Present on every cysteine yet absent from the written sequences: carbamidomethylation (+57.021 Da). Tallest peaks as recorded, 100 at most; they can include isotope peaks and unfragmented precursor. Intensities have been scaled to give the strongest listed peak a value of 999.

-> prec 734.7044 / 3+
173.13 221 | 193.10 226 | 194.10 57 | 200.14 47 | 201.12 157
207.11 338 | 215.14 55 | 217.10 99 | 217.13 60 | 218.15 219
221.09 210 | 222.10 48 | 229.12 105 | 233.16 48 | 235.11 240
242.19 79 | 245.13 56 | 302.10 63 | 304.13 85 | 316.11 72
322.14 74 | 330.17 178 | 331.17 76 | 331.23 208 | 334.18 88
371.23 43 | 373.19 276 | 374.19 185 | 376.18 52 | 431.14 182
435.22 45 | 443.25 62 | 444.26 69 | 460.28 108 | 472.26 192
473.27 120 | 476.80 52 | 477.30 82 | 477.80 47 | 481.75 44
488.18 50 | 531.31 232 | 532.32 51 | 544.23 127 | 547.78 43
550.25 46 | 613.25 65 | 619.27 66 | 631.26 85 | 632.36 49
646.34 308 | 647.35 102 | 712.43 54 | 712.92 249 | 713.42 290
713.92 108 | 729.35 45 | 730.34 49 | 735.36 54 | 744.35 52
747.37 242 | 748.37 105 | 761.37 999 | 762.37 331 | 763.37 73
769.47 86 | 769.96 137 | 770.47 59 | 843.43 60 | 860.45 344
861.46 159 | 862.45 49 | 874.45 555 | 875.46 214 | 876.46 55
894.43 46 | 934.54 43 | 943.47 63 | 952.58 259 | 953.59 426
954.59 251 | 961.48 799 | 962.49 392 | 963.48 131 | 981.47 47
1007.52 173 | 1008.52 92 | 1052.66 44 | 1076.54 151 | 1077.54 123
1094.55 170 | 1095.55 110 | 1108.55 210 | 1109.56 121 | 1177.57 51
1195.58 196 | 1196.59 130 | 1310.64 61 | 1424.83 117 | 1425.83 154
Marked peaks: 218.15 is y2 +AK, 331.23 is y3 +I, 460.28 is y4 +E, 531.31 is y5 +A, 646.34 is y6 +D, 761.37 is y7 +D, 874.45 is y8 +L, 961.48 is y9 +S, 1108.55 is y10 +F, 1195.58 is y11 +S, 242.19 is b2 +LK, 371.23 is b3 +E, 747.37 is b6 +NFD, 860.45 is b7 +L, 1007.52 is b8 +F, 1094.55 is b9 +S, 547.78 is b9^2, 200.14 is y2-18, 201.12 is y2-17, 443.25 is y4-17, 744.35 is y7-17, 943.47 is y9-18, 1177.57 is y11-18, 729.35 is b6-18, 730.34 is b6-17, 843.43 is b7-17, 1076.54 is b9-18, 1310.64 is b11-18, 207.11 is int(FS-28), 217.10 is int(FS-18), 229.12 is int(DL), 235.11 is int(FS), 302.10 is int(DDA), 304.13 is int(SFS-18), 316.11 is int(DAE), 322.14 is int(SFS), 376.18 is int(FDL), 532.32 is y5 M+1, 647.35 is y6 M+1, 748.37 is b6 M+1, 762.37 is y7 M+1, 763.37 is y7 M+2, 861.46 is b7 M+1, 862.45 is b7 M+2, 875.46 is y8 M+1, 876.46 is y8 M+2, 962.49 is y9 M+1, 963.48 is y9 M+2, 1008.52 is b8 M+1, 1077.54 is b9-18 M+1, 1095.55 is b9 M+1, 1109.56 is y10 M+1, 1196.59 is y11 M+1
Peptide call: LKENFDLFSFSLDDAEIAK, probability 99%
Chemical formula: C101H152N22O33
Calculated monoisotopic mass: 2201.0892 Da
Matched intensity: 62%
Backbone bonds with an ion: 14 of 18
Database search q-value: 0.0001
Taxon: Psylliodes chrysocephalus
Precursor neutral mass: 2201.091 Da
Likely interfering peptide: GYLTDIIPFQVPGVVKPVEK (3+, m/z 733.75): 221.09 is b2, 334.18 is b3, 435.22 is b4, 550.25 is b5, 952.58 is y9

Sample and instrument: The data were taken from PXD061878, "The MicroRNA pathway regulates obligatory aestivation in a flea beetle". Species of origin: Psylliodes chrysocephalus. Experimental condition: material: whole body, adult females (pool of 4). The proteins had been digested by trypsin. Spectra were acquired by HCD fragmentation; the instrument was Q Exactive.